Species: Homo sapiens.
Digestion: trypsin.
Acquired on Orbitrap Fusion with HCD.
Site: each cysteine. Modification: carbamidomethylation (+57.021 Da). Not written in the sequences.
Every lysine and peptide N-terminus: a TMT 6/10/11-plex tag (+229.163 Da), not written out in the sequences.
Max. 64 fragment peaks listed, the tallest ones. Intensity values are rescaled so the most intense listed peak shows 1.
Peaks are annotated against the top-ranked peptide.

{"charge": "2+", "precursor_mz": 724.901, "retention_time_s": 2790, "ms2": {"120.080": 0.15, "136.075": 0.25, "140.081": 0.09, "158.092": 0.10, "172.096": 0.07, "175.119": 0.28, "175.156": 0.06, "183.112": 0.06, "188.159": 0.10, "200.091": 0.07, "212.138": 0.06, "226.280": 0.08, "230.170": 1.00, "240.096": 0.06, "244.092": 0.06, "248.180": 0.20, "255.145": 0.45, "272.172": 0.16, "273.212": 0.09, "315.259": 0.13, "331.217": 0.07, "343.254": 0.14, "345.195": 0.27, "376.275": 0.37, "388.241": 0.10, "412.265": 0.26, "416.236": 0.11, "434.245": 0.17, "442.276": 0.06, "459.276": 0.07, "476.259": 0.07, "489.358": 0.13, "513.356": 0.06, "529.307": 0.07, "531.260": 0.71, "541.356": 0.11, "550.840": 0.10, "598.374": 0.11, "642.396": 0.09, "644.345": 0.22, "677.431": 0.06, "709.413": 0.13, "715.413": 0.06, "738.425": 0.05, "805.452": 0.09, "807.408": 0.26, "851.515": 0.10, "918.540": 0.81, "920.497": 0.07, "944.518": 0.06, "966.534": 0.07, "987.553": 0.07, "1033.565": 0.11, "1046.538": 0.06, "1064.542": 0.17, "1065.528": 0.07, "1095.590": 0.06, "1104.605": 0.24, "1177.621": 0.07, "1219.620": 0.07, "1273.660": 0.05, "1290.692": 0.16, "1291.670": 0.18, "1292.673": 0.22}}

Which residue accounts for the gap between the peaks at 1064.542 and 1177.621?
That is a gap of 113.079, so it matches leucine or isoleucine (L/I) (residue mass 113.084).

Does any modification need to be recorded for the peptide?
Yes. Modification entry: deamidation on N3.

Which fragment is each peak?
175.119 y1 +R; 272.172 y2 +P; 442.276 y4 +GL; 529.307 y5 +S; 642.396 y6 +I; 805.452 y7 +Y; 918.540 y8 +L; 1033.565 y9 +N[+0.9840]; 1104.605 y10 +A; 345.195 b1 +D; 416.236 b2 +A; 531.260 b3 +N[+0.9840]; 644.345 b4 +L; 807.408 b5 +Y; 920.497 b6 +I; 1064.542 b8 +SG; 1177.621 b9 +L; 158.092 y1-NH3; 255.145 y2-NH3; 1046.538 b8-H2O; 388.241 a2; 136.075 immonium Y; 230.170 whole tag

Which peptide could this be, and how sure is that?
DAN[+0.9840]LYISGLPR - secure, 99%

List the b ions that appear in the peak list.
b1, b2, b3, b4, b5, b6, b8 and b9.

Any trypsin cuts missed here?
No site was missed.

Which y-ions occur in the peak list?
y1, y2, y4, y5, y6, y7, y8, y9 and y10.